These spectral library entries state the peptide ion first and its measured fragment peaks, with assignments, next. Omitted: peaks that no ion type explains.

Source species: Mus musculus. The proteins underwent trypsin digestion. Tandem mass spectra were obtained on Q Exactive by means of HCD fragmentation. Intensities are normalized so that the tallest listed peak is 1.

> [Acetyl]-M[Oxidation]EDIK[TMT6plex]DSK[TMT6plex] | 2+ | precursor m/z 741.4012
1) [955.4930,0.27] b6-64
2) [935.5941,0.06] y4
3) [840.4656,0.06] b5-64
4) [709.4025,1.00] p-64^2
5) [701.3999,0.04] internal-DIK[TMT6plex]D
6) [647.3788,0.08] y7^2 iso1
7) [646.8783,0.07] y7^2
8) [586.3765,0.09] internal-DIK[TMT6plex]
9) [582.3542,0.12] y6^2
10) [578.3350,0.16] y3
11) [524.8423,0.62] y5^2
12) [468.3010,0.09] y4^2
13) [463.3079,0.87] y2
14) [376.2757,0.14] y1
15) [370.1241,0.05] b3-64
16) [230.1703,0.67] cleaved tag
17) [190.0533,0.04] b1
Est. probability: 99%

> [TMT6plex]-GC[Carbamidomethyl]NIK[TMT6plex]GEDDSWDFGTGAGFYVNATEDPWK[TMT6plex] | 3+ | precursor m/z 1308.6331
1) [1447.7375,0.02] b9
2) [1190.6089,0.03] y8 iso1
3) [1189.6136,0.03] y8
4) [1163.5405,0.02] b18^2
5) [1031.6083,0.03] b5
6) [1020.4794,0.03] b14^2
7) [1004.5252,0.03] y6
8) [918.4352,0.20] b12^2
9) [909.9296,0.02] b12-17^2
10) [860.9212,0.03] b11^2
11) [774.4396,0.03] y4
12) [767.8830,0.03] b10^2
13) [724.3660,0.21] b9^2
14) [674.3501,0.04] b4
15) [666.8519,0.18] b8^2
16) [659.4078,1.00] y3
17) [646.3566,0.05] a4
18) [641.3965,0.02] y3-18
19) [609.3393,0.04] b7^2
20) [562.3549,0.11] y2
21) [561.2663,0.07] b3
22) [516.3081,0.05] b5^2
23) [447.2202,0.03] b2
24) [376.2758,0.51] y1
25) [287.1921,0.03] b1
26) [230.1703,0.39] cleaved tag
27) [136.0759,0.07] imm. Y
28) [120.0810,0.07] imm. F
Est. probability: 99%

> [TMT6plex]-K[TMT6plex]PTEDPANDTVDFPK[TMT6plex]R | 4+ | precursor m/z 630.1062
1) [1029.6014,0.07] b5
2) [776.5003,0.13] y4
3) [744.9051,0.23] y11^2
4) [713.8842,0.10] b9^2
5) [612.4042,0.09] y3-17
6) [599.3488,0.08] b7^2
7) [587.4297,0.19] b1
8) [559.4343,0.05] a1
9) [546.3251,0.21] y7^2
10) [515.3040,0.95] b5^2
11) [457.7900,0.10] b4^2
12) [443.1783,0.08] internal-PTED
13) [398.1673,0.07] internal-DPAN
14) [388.7532,1.00] y4^2
15) [315.2189,0.05] y3^2
16) [294.2183,0.14] b1^2
17) [230.1706,0.72] cleaved tag
18) [175.1193,0.21] y1
19) [120.0813,0.08] imm. F
Est. probability: 99%

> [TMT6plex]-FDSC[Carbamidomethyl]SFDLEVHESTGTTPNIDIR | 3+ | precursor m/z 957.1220
1) [1430.6512,0.09] b10 iso1
2) [1429.6504,0.07] b10
3) [1330.5804,0.15] b9
4) [1303.6497,0.05] y12
5) [1201.5382,0.06] b8
6) [1174.6058,0.11] y11
7) [1088.4573,0.31] b7
8) [1087.5752,0.05] y10
9) [986.5273,0.09] y9
10) [973.4288,0.05] b6
11) [826.3591,0.11] b5
12) [808.3511,0.06] b5-18
13) [739.3268,0.11] b4
14) [727.4098,0.10] y6
15) [579.2978,0.06] b3
16) [492.2660,0.20] b2
17) [440.2142,0.09] internal-PNID
18) [377.2381,0.06] b1
19) [366.1773,0.07] internal-EVH
20) [350.1346,0.05] internal-SFD
21) [349.2433,0.04] a1
22) [288.2029,1.00] y2
23) [271.1766,0.10] y2-17
24) [267.1089,0.14] internal-HE
25) [263.1026,0.06] internal-FD
26) [249.0983,0.10] internal-HE-18
27) [239.1136,0.06] internal-HE-28
28) [237.1347,0.10] internal-VH
29) [230.1702,0.11] cleaved tag
30) [229.1187,0.04] internal-DL
31) [212.1030,0.08] internal-PN
32) [201.1236,0.06] internal-DL-28
33) [175.1190,0.32] y1
34) [158.0924,0.06] y1-17
35) [120.0810,0.14] imm. F
36) [110.0717,0.60] imm. H
Est. probability: 99%